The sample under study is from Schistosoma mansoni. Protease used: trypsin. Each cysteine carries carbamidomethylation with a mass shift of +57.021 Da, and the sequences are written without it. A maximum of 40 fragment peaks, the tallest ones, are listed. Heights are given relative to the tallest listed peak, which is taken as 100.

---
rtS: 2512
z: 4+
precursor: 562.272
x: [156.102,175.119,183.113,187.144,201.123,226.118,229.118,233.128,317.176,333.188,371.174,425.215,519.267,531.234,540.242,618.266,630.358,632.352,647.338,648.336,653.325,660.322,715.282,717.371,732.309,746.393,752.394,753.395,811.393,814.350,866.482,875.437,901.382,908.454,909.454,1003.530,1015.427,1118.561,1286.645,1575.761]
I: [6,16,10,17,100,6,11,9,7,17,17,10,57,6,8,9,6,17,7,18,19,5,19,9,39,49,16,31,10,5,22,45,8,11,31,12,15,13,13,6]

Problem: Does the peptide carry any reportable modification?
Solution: None.

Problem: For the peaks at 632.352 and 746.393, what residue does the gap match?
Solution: Gap 114.041: asparagine (N), residue mass 114.043.

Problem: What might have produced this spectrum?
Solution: DLNSVCRDPADKENIWSAR - 0.99

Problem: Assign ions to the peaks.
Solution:
- y1, 175.119
- a2, 201.123
- b2, 229.118
- y3, 333.188
- y4, 519.267
- int. VCRD, 531.234
- y5, 632.352
- y6, 746.393
- y7, 875.437
- y8, 1003.530
- y9, 1118.561
- y11, 1286.645

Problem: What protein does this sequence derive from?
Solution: glutamate synthase (NADH) (A0A3Q0KL96), residues 1851 to 1869 (not unique: other genes encoding it, 1).

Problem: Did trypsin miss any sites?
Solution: 2, on the C-terminal side of R7 and K12.

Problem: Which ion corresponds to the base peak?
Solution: m/z 201.123 is a2: the first 2 residues (DL), charge 1+, minus CO.

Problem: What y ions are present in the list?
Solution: y1, y3, y4, y5, y6, y7, y8, y9 and y11.